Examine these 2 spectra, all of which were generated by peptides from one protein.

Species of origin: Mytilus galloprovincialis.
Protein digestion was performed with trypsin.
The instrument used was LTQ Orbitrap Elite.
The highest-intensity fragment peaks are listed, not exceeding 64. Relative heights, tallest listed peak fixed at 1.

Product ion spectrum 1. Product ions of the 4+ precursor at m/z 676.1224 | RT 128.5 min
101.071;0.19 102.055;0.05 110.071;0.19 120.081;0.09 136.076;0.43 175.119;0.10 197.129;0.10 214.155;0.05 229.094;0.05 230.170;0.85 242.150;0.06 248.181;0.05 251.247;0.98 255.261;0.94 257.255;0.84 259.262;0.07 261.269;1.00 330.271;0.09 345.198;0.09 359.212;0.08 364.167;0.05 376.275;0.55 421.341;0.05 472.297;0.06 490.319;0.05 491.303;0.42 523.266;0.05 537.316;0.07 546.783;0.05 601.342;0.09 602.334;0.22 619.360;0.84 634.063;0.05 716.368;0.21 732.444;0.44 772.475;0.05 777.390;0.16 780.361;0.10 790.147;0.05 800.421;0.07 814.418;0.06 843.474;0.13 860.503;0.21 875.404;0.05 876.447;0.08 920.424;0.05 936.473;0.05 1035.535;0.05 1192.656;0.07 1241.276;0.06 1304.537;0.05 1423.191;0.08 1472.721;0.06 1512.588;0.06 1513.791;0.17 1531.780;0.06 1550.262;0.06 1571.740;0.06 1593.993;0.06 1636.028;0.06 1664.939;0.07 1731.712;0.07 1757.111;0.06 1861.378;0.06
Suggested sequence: [+229.1629]-ELEDK[+229.1629]YYNNTLQIQDK[+229.1629] (confidence 99%)
Labelled peaks: 376.275 is y1 +K[+229.1629], 491.303 is y2 +D, 619.360 is y3 +Q, 732.444 is y4 +I, 860.503 is y5 +Q, 359.212 is b1 +[+229.1629]-E, 472.297 is b2 +L, 601.342 is b3 +E, 716.368 is b4 +D, 537.316 is b5++ +K[+229.1629], 1513.791 is b8 +YYN, 814.418 is b9++ +N, 602.334 is y3-NH3, 843.474 is y5-NH3, 101.071 is immonium Q, 102.055 is immonium E, 136.076 is immonium Y, 230.170 is whole tag

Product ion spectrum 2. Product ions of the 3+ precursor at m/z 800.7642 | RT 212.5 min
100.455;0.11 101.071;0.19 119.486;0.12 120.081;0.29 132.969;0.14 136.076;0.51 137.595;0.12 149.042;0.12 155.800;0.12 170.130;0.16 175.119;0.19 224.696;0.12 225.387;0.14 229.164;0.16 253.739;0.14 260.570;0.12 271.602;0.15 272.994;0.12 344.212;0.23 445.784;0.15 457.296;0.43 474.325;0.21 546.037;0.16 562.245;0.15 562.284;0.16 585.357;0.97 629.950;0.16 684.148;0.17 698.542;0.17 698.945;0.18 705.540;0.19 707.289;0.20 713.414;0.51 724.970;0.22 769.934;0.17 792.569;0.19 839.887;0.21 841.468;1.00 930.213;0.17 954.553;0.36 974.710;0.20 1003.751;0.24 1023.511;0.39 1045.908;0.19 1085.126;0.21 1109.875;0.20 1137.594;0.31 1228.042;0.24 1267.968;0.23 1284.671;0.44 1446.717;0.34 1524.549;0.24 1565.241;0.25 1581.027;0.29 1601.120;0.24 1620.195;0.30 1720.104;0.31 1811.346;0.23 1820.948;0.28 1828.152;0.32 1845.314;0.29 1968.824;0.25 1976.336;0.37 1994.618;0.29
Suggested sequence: [+229.1629]-NLQQQIYFLELESNYLR (confidence 99%)
Labelled peaks: 175.119 is y1 +R, 1023.511 is y8, 1446.717 is y11 +YFL, 344.212 is b1 +[+229.1629]-N, 457.296 is b2 +L, 585.357 is b3 +Q, 713.414 is b4 +Q, 841.468 is b5 +Q, 954.553 is b6 +I, 101.071 is immonium Q, 120.081 is immonium F, 136.076 is immonium Y

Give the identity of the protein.
Uncharacterized protein (MGAL_10B076897, A0A8B6DI09).

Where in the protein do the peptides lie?
NLQQQIYFLELESNYLR (124-140), ELEDKYYNNTLQIQDK (296-311).

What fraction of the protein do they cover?
Out of 556 residues, 33; that is 6%.